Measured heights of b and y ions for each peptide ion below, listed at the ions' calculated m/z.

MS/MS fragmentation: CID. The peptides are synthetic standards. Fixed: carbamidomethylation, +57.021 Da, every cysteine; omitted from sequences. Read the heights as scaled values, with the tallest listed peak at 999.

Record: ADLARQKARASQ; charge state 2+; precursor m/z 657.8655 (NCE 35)
187.071 1 b2
234.108 3 y2
300.155 5 b3
305.146 1 y3
328.180 1 b6++
371.193 1 b4
392.227 2 b7++
394.722 1 y7++
461.247 10 y4
472.773 10 y8++
505.796 19 b9++
508.291 12 y9++
527.294 25 b5
532.284 17 y5
541.315 11 b10++
564.833 999 y10++
584.831 53 b11++
622.347 50 y11++
660.379 2 y6
783.447 9 b7
788.437 28 y7
854.484 4 b8
944.538 1 y8
1010.585 1 b9
1081.623 1 b10
1128.660 1 y10
1168.655 6 b11

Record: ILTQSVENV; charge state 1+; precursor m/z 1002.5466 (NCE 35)
328.223 24 b3
361.172 30 y3
456.282 143 b4
460.240 33 y4
543.314 125 b5
547.272 154 y5
642.382 703 b6
675.331 251 y6
771.425 640 b7
776.378 678 y7
885.468 999 b8
889.463 22 y8

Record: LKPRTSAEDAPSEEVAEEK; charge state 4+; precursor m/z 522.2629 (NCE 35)
165.785 3 b4+++
170.123 4 b3++
199.467 24 b5+++
203.103 5 y3++
228.478 9 b6+++
238.621 14 y4++
242.186 65 b2
248.174 2 b4++
252.157 4 b7+++
276.155 129 y2
288.155 101 y5++
295.171 6 b8+++
333.514 20 b9+++
339.239 6 b3
342.214 8 b6++
352.677 58 y6++
357.193 23 b10+++
377.732 19 b7++
389.544 59 b11+++
405.198 196 y3
417.198 60 y7++
418.554 68 b12+++
442.253 17 b8++
460.714 16 y8++
476.235 748 y4
495.340 137 b4
504.583 612 b14+++
509.240 201 y9++
535.285 454 b10++
537.606 391 b15+++
575.304 372 y5
583.271 13 y16+++
583.812 124 b11++
596.388 18 b5
602.272 31 y11++
604.299 106 b17+++
615.622 51 y17+++
627.328 220 b12++
647.313 69 b18+++
658.320 37 y18+++
666.794 11 y12++
691.849 368 b13++
702.312 14 y13++
704.346 240 y6
745.828 11 y14++
754.457 4 b7
756.370 999 b14++
805.905 32 b15++
833.389 57 y7
841.423 15 b16++
874.403 6 y16++
883.500 1 b8
920.421 43 y8
998.527 4 b9
1017.474 7 y9
1069.564 1 b10

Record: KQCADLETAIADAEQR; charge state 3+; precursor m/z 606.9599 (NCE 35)
175.119 24 y1
209.099 4 b3++
252.132 2 y4++
257.161 17 b2
302.131 15 b5++
303.178 90 y2
345.164 47 y6++
401.706 123 y7++
417.191 36 b3
423.195 48 b7++
432.220 173 y3
437.225 49 y8++
473.719 86 b8++
487.749 114 y9++
488.229 114 b4
503.257 220 y4
509.237 344 b9++
552.270 83 y10++
565.779 999 b10++
601.298 62 b11++
618.284 650 y5
658.811 320 b12++
666.326 31 y12++
689.321 784 y6
694.330 343 b13++
701.844 33 y13++
716.340 59 b6
758.851 130 b14++
802.405 269 y7
822.880 359 b15++
845.382 110 b7
873.442 50 y8
946.430 61 b8
974.490 9 y9
1017.467 168 b9
1130.551 4 b10
1201.588 4 b11
1216.617 5 y11
1402.681 1 y13

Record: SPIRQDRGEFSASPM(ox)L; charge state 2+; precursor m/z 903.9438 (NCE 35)
279.137 9 y2
298.176 6 b3
376.190 197 y3
454.277 59 b4
463.222 40 y4
520.268 69 b9++
534.259 11 y5
582.336 34 b5
593.802 69 b10++
621.291 22 y6
637.318 79 b11++
672.836 157 b12++
677.309 8 y12++
697.363 999 b6
716.352 267 b13++
755.359 90 y13++
764.879 22 b14++
768.360 74 y7
811.901 169 y14++
838.396 461 b15++
853.464 130 b7
860.428 83 y15++
897.402 9 y8
910.485 31 b8
954.424 29 y9
1039.528 159 b9
1110.525 573 y10
1186.596 18 b10
1225.552 20 y11
1273.628 10 b11
1344.666 20 b12
1353.610 46 y12
1431.698 7 b13
1509.711 2 y13
1528.750 1 b14

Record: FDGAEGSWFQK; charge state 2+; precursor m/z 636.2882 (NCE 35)
263.103 219 b2
275.171 58 y2
320.124 170 b3
348.179 34 y5++
391.161 122 b4
422.240 147 y3
441.211 23 y7++
505.241 56 y9++
520.204 300 b5
562.754 61 y10++
577.225 43 b6
608.319 448 y4
664.257 40 b7
695.351 158 y5
752.373 999 y6
850.337 57 b8
881.415 652 y7
952.452 97 y8
997.405 61 b9
1009.474 509 y9
1124.501 92 y10
1125.464 188 b10

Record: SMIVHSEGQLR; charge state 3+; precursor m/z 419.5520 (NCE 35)
175.119 31 y1
219.080 612 b2
237.145 27 y4++
284.649 15 b5++
288.203 29 y2
301.666 8 y5++
328.165 11 b6++
332.164 160 b3
345.182 37 y6++
413.712 378 y7++
431.232 6 b4
463.246 999 y8++
473.283 65 y4
485.227 37 b9++
541.769 12 b10++
568.291 41 b5
585.308 233 y10++
602.326 14 y5
655.323 1 b6
689.358 42 y6
784.366 1 b7
826.417 8 y7

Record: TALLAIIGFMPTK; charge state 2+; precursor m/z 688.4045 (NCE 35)
248.160 20 y2
286.176 35 b3
345.213 400 y3
397.217 3 y7++
399.260 41 b4
470.297 107 b5
476.254 350 y4
489.278 15 y9++
545.820 8 y10++
583.381 336 b6
602.362 69 y11++
623.322 319 y5
637.881 14 y12++
680.344 999 y6
696.465 47 b7
753.487 165 b8
793.428 293 y7
900.555 305 b9
906.512 165 y8
977.549 155 y9
1031.596 446 b10
1090.633 42 y10
1128.649 7 b11
1203.717 26 y11
1229.696 117 b12
1274.754 1 y12

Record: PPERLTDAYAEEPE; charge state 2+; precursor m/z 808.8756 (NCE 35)
245.113 237 y2
324.155 11 b3
374.156 28 y3
405.211 15 b7++
440.730 15 b8++
480.257 26 b4
503.198 11 y4
522.261 45 b9++
557.780 72 b10++
574.235 37 y5
593.341 26 b5
622.301 261 b11++
647.302 2 y11++
686.823 999 b12++
694.388 47 b6
735.349 204 b13++
737.299 51 y6
760.349 19 y13++
809.415 34 b7
880.452 148 b8
923.363 5 y8
1024.411 4 y9
1043.516 301 b9
1114.553 207 b10
1137.495 3 y10
1243.595 300 b11
1293.596 11 y11
1372.638 988 b12
1422.638 6 y12
1469.691 1 b13
1519.691 13 y13